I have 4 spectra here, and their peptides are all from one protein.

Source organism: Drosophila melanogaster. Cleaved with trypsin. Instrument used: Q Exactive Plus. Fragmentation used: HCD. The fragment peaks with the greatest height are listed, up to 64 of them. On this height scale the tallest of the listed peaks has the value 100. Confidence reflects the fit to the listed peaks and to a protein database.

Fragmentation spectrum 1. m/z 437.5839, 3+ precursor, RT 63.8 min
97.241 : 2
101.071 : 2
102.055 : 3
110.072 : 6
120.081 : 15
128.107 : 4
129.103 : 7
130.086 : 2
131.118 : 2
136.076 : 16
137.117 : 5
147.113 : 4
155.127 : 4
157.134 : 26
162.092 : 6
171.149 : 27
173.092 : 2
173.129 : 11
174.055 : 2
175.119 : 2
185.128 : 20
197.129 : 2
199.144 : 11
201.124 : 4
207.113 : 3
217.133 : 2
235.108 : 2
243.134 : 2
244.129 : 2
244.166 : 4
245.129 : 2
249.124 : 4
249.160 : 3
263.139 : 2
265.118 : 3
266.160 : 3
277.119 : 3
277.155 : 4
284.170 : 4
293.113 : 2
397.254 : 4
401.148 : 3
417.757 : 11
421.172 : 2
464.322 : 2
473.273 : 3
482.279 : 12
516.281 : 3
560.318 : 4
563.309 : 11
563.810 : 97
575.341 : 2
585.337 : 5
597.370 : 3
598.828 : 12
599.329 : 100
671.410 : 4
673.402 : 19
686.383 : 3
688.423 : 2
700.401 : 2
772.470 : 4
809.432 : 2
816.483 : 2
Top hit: IAYEQIELR(+10)R(+10)
ID confidence: 99%
Ions assigned:
- 464.322: y3+
- 417.757: y6++
- 482.279: y7++
- 599.329: y9++
- 185.128: b2+
- 563.810: b9++
- 473.273: y7-H2O++
- 157.134: a2+
- 207.113: int(AY-CO)
- 235.108: int(AY)
- 243.134: int(IE)
- 265.118: int(YE-CO)
- 293.113: int(YE)
- 421.172: int(YEQ)
- 101.071: immonium Q
- 102.055: immonium E
- 136.076: immonium Y

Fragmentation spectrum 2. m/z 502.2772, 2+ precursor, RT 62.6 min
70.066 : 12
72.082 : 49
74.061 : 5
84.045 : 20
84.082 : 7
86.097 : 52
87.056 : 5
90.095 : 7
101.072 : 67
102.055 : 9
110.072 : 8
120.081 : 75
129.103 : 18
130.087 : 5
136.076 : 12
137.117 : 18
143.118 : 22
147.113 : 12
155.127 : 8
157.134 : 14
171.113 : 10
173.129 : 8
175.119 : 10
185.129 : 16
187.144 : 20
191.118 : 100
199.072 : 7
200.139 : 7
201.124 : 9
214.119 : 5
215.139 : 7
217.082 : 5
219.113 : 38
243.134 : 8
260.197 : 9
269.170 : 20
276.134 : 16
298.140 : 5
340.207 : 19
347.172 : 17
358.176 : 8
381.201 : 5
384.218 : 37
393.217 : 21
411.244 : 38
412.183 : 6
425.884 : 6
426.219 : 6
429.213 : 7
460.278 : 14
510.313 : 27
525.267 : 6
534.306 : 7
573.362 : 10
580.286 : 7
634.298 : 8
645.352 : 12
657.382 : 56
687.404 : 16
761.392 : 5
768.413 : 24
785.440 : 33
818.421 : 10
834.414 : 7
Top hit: AFQFVAANK(+8)
ID confidence: 99%
Ions assigned:
- 155.127: y1+
- 269.170: y2+
- 340.207: y3+
- 411.244: y4+
- 510.313: y5+
- 657.382: y6+
- 785.440: y7+
- 219.113: b2+
- 347.172: b3+
- 137.117: y1-H2O+
- 768.413: y7-NH3+
- 191.118: a2+
- 143.118: int(VA-CO)
- 171.113: int(VA)
- 276.134: int(FQ)
- 72.082: immonium V
- 84.045: immonium Q-NH3
- 87.056: immonium N
- 101.072: immonium Q
- 120.081: immonium F

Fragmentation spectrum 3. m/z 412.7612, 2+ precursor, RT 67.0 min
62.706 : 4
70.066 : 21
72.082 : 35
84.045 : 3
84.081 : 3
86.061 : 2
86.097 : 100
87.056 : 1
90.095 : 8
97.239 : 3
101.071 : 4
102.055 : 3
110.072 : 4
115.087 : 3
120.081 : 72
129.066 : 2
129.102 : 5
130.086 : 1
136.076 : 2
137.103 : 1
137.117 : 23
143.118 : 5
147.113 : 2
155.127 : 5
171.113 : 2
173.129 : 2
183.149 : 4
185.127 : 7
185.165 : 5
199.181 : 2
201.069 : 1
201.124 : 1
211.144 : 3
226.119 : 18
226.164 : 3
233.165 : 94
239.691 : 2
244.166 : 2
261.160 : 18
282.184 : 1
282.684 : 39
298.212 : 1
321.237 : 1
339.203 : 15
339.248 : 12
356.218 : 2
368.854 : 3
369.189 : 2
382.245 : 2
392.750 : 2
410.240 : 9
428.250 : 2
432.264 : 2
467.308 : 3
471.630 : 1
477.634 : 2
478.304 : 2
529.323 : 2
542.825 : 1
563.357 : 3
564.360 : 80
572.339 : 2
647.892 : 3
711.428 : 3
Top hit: LFPQIAK(+8)
ID confidence: 99%
Ions assigned:
- 155.127: y1+
- 226.164: y2+
- 339.248: y3+
- 467.308: y4+
- 564.360: y5+
- 282.684: y5++
- 711.428: y6+
- 356.218: y6++
- 261.160: b2+
- 137.117: y1-H2O+
- 321.237: y3-H2O+
- 233.165: a2+
- 185.127: int(IA)
- 226.119: int(PQ)
- 339.203: int(PQI)
- 410.240: int(PQIA)
- 70.066: immonium P
- 84.045: immonium Q-NH3
- 86.097: immonium L/I
- 101.071: immonium Q
- 120.081: immonium F

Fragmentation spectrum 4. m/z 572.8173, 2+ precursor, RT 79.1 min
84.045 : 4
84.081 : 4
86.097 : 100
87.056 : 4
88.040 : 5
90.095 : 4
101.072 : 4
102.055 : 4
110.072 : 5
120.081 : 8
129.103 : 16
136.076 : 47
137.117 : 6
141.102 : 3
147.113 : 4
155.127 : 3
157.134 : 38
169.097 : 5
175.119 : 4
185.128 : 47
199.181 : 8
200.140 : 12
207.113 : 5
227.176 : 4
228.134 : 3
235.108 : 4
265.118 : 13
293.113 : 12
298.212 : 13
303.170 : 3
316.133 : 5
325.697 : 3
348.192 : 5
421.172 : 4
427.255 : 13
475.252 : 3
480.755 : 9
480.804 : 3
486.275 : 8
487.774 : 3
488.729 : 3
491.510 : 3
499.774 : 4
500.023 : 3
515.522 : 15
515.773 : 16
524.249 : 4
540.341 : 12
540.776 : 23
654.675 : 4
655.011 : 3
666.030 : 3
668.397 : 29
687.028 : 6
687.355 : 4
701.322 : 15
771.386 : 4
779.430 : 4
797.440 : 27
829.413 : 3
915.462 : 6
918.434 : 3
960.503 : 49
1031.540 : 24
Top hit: IAYEQIELR(+10)
ID confidence: 99%
Ions assigned:
- 298.212: y2+
- 427.255: y3+
- 540.341: y4+
- 668.397: y5+
- 797.440: y6+
- 480.755: y7++
- 1031.540: y8+
- 185.128: b2+
- 348.192: b3+
- 960.503: b8+
- 325.697: y5-H2O++
- 779.430: y6-H2O+
- 829.413: b7-H2O+
- 157.134: a2+
- 207.113: int(AY-CO)
- 235.108: int(AY)
- 265.118: int(YE-CO)
- 293.113: int(YE)
- 421.172: int(YEQ)
- 84.045: immonium E-H2O
- 86.097: immonium L/I
- 101.072: immonium Q
- 102.055: immonium E
- 136.076: immonium Y

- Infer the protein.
  Acyl-coenzyme A oxidase 1 (Acox1, Q7KML2).

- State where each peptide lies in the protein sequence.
  LFPQIAK (344-350), AFQFVAANK (490-498), IAYEQIELR (501-509), IAYEQIELRR (501-510).

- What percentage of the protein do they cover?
  They account for 26 of the protein's 669 residues (4%).